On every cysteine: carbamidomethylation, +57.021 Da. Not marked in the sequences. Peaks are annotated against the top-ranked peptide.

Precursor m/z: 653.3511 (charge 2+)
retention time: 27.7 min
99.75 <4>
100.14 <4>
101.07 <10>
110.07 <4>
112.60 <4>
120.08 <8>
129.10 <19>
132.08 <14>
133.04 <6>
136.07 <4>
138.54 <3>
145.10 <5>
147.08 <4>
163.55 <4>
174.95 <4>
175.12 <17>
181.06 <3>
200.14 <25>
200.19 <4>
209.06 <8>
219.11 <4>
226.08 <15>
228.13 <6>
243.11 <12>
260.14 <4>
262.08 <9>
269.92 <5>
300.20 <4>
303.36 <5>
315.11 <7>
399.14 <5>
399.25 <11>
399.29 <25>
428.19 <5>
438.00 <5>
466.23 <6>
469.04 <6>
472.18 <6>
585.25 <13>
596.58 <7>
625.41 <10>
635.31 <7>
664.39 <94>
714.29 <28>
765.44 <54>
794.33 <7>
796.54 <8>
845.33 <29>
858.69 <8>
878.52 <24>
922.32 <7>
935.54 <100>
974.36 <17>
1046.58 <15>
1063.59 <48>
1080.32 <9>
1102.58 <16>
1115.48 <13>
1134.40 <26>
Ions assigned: 175.12 (y1 +R); 664.39 (y6); 765.44 (y7 +T); 878.52 (y8 +L); 935.54 (y9 +G); 1063.59 (y10 +Q); 243.11 (b2 +NQ); 428.19 (b4 +QG); 1046.58 (y10-NH3); 226.08 (b2-NH3); 101.07 (immonium Q); 110.07 (immonium H)
What it could be:
1. NQQGLTPAHIAR - 0.99
Modified residues: none
Molecular formula: C55H92N20O17
Theoretical neutral mass: 1304.6949 Da
Error: -5.6 ppm
Explained intensity: 48%
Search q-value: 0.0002
Likely also present: ATCEMESCYR, charge 2, m/z 653.75; its peaks: 585.25 (y4); 714.29 (y5); 845.33 (y6); 974.36 (y7)

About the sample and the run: Sample organism: Schistosoma mansoni. The sample: material: esophageal fragment of adult worm; time: adult, 45 days after mouse infection. enzyme=trypsin. Measured on Q Exactive HF.